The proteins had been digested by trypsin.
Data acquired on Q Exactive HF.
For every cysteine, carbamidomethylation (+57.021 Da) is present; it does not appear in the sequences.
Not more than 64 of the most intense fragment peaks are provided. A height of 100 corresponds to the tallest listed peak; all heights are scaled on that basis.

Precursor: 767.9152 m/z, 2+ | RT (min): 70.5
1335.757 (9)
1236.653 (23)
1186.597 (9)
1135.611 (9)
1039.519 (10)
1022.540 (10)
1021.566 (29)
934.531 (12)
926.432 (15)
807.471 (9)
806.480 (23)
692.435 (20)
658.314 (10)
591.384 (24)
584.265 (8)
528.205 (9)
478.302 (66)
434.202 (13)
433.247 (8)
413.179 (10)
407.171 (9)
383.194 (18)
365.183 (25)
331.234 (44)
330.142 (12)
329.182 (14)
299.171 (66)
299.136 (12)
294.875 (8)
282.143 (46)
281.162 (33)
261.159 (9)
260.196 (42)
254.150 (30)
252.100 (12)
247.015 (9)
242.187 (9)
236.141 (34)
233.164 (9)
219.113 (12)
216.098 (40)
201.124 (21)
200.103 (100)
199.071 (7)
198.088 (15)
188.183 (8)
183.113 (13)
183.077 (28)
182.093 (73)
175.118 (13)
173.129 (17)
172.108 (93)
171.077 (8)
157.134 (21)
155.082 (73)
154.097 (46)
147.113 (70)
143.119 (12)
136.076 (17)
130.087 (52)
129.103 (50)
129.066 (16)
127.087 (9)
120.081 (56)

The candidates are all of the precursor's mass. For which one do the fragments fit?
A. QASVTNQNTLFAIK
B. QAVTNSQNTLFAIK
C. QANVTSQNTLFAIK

B, i.e. QAVTNSQNTLFAIK. b and y ion matches: 9 for A, 13 for B and 10 for C.

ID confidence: 0.99
Fragment ions: 147.113 y1; 260.196 y2; 331.234 y3; 478.302 y4; 591.384 y5; 692.435 y6; 806.480 y7; 934.531 y8; 1021.566 y9; 1135.611 y10; 1236.653 y11; 200.103 b2; 299.171 b3; 129.103 y1-H2O; 130.087 y1-NH3; 242.187 y2-H2O; 182.093 b2-H2O; 183.077 b2-NH3; 281.162 b3-H2O; 282.143 b3-NH3; 383.194 b4-NH3; 584.265 b6-NH3; 926.432 b9-H2O; 1039.519 b10-H2O; 1186.597 b11-H2O; 172.108 a2; 173.129 internal VT-CO; 183.113 internal VT-H2O; 198.088 internal TN-H2O; 201.124 internal VT; 216.098 internal TN; 219.113 internal FA; 233.164 internal LF-CO; 261.159 internal LF; 329.182 internal NTL; 330.142 internal NSQ; 433.247 internal TLFA; 120.081 immonium F